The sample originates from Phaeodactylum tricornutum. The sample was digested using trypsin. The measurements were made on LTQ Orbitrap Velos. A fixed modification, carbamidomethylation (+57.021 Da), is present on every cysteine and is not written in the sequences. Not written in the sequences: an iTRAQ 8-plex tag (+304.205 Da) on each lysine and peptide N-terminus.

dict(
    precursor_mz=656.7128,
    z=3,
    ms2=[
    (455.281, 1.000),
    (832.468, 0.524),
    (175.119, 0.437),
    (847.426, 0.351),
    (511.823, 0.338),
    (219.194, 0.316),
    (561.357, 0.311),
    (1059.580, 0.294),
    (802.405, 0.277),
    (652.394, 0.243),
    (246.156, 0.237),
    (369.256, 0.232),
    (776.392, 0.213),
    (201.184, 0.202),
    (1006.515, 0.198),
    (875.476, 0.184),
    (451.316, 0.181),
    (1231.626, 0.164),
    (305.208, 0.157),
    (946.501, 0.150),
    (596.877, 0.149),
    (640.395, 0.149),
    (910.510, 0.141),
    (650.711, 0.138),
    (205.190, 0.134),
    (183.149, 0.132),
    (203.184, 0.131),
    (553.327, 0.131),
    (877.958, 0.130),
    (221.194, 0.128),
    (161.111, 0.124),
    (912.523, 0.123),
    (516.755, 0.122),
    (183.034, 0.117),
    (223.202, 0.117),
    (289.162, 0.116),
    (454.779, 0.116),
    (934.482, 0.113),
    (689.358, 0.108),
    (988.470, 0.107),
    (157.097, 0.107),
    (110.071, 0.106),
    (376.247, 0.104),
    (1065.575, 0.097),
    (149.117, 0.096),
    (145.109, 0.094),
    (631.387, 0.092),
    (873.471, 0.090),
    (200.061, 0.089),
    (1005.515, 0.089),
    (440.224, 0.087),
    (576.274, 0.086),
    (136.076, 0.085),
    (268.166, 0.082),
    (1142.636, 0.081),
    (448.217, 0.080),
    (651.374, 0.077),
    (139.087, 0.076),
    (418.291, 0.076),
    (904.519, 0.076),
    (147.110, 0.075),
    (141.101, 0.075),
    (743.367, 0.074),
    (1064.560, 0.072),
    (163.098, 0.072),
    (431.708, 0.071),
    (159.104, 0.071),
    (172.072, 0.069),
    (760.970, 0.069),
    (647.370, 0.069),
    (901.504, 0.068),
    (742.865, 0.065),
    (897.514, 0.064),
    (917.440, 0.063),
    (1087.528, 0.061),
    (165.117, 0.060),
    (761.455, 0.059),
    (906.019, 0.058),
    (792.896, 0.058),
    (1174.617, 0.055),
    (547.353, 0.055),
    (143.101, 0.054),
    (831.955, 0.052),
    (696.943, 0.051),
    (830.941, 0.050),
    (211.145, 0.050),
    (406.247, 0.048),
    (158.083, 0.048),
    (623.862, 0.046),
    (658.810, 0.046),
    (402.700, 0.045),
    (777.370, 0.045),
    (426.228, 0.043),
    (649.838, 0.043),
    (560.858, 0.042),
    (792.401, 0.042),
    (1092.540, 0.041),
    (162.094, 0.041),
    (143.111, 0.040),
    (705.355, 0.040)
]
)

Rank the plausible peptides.
KGDLVASLQASDR - near certain, 99%

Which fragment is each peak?
175.119 y1; 369.256 b1++; 448.217 y4; 455.281 b3++; 511.823 b4++; 561.357 b5++; 576.274 y5; 596.877 b6++; 631.387 b7-H2O++; 640.395 b7++; 650.711 prec-H2O+++; 689.358 y6; 696.943 b8++; 760.970 b9++; 776.392 y7; 847.426 y8; 897.514 b12++; 946.501 y9; 1059.580 y10; 1174.617 y11; 1231.626 y12

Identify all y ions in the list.
y1, y4, y5, y6, y7, y8, y9, y10, y11 and y12.

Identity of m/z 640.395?
The peak at m/z 640.395 is assigned to b7++, which represents the first 7 residues (KGDLVAS), charge 2+.

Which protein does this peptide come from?
SAP domain-containing protein (PHATRDRAFT_48676, B7G829), residues 1065 to 1077.